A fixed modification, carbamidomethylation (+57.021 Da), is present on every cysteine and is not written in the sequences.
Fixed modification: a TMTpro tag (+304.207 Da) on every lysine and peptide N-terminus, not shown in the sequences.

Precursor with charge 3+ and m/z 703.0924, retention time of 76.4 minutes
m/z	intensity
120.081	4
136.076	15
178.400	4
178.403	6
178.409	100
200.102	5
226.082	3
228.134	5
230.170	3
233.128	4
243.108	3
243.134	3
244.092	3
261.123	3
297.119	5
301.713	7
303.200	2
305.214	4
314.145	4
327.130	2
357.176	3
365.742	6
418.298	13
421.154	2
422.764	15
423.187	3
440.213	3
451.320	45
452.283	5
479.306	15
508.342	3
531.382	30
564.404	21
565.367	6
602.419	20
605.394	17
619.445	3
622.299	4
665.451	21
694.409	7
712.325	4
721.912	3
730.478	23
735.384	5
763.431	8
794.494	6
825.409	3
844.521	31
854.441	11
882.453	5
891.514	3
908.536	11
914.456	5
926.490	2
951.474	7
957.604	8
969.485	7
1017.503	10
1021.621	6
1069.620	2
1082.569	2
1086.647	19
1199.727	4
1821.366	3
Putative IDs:
1. LIAQNLELNETIK (prob. 99%)
Modifications: only the fixed ones
Elemental formula: C82[13C]14H165N19[15N]4O28
Theoretical neutral mass: 2106.2546 Da
Bond coverage: 12 of 12
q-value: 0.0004
Neutral mass: 2106.255 Da
Identified fragments: 451.320 y1, 564.404 y2, 665.451 y3, 794.494 y4, 908.536 y5, 1021.621 y6, 418.298 b1, 531.382 b2, 602.419 b3, 730.478 b4, 844.521 b5, 957.604 b6, 1086.647 b7, 1199.727 b8, 891.514 y5-NH3, 1069.620 b7-NH3, 200.102 AQ internal, 226.082 NE-H2O internal, 228.134 NL internal, 243.108 QN internal, 243.134 LE internal, 244.092 NE internal, 314.145 AQN internal, 357.176 NLE internal, 305.214 intact tag

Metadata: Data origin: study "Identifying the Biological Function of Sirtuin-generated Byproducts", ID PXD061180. This sample is of Homo sapiens origin. The proteins had been digested by trypsin. Setup: Orbitrap Fusion Lumos, HCD.